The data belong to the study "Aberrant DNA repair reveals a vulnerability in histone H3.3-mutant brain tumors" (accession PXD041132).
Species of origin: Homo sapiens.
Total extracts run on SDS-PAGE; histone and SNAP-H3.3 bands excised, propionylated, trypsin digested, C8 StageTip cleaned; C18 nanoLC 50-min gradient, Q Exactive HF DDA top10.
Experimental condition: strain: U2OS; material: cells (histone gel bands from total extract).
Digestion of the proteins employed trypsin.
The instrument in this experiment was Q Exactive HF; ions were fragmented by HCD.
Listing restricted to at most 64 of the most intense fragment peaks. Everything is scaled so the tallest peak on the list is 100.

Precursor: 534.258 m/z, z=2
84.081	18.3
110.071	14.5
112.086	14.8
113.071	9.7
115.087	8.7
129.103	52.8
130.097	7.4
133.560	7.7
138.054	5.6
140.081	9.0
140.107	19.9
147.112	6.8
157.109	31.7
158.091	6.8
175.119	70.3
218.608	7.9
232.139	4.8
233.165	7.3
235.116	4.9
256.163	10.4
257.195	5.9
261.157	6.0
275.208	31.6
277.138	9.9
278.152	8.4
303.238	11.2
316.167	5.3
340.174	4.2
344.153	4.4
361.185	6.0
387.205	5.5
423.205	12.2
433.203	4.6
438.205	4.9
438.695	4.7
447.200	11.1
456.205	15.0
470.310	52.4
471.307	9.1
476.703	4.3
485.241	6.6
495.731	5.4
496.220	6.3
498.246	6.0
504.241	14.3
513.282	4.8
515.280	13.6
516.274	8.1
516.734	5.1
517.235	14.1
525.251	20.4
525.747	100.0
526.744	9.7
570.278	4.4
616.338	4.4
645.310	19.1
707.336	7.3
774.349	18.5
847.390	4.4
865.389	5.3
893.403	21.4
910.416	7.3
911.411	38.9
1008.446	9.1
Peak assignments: 110.071 immonium H, 112.086 immonium R-NH3, 157.109 y1-H2O, 158.091 y1-NH3, 175.119 y1, 277.138 b2-NH3, 344.153 y3-NH3, 361.185 y3, 423.205 b3, 438.205 b7-H2O²⁺, 438.695 b7-NH3²⁺, 447.200 b7²⁺, 456.205 y7²⁺, 498.246 y4, 525.251 precursor-H2O²⁺, 525.747 precursor-NH3²⁺, 570.278 b4, 645.310 y5, 707.336 b5, 774.349 y6, 893.403 b7, 911.411 y7
Plausible peptides:
1. RHEFHGER, probability 99%
Modifications: none; Matched intensity: 50%; Bonds covered: 6 of 7; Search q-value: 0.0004; Protein match: Septin-10 (SEPTIN10, Q9P0V9); Position in protein: 352-359; Taxon: Homo sapiens; Measured neutral mass: 1066.501 Da; Residues whose order the peaks leave open: G6-E7